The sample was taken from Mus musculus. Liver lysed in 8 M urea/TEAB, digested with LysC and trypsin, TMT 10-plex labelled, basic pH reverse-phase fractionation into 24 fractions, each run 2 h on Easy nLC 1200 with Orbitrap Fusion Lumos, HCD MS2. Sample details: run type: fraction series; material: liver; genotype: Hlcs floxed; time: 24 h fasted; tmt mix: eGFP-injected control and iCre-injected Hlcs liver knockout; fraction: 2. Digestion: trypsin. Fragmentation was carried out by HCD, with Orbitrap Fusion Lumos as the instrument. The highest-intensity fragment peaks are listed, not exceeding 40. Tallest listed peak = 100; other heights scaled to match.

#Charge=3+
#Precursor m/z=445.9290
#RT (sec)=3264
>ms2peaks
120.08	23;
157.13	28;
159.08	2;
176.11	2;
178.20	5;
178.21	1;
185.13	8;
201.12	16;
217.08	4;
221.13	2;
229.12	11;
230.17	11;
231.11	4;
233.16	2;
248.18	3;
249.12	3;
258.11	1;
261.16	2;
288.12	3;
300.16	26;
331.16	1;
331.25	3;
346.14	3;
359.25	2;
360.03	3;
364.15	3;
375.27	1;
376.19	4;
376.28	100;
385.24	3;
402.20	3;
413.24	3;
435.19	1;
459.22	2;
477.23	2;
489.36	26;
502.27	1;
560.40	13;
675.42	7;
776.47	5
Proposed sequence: AIDLFTDAIK[+229.1629]
How sure: very strong
Modifications: a TMT 6/10/11-plex tag on K10
Molecular formula: C59[13C]4H103N12[15N]O18
Precursor error: +0.2 ppm
Share of listed intensity explained: 92%
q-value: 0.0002
Organism: Mus musculus
Interpreted peaks: 376.28 [y1], 489.36 [y2], 560.40 [y3], 675.42 [y4], 776.47 [y5], 185.13 [b2], 300.16 [b3], 413.24 [b4], 359.25 [y1-NH3], 157.13 [a2], 385.24 [a4], 201.12 [internal-ID-CO], 217.08 [internal-TD], 221.13 [internal-FT-CO], 229.12 [internal-ID], 231.11 [internal-FT-H2O], 233.16 [internal-LF-CO], 249.12 [internal-FT], 261.16 [internal-LF], 288.12 [internal-TDA], 346.14 [internal-FTD-H2O], 364.15 [internal-FTD], 376.19 [internal-DLF], 435.19 [internal-FTDA], 477.23 [internal-DLFT], 120.08 [immonium F], 230.17 [intact tag]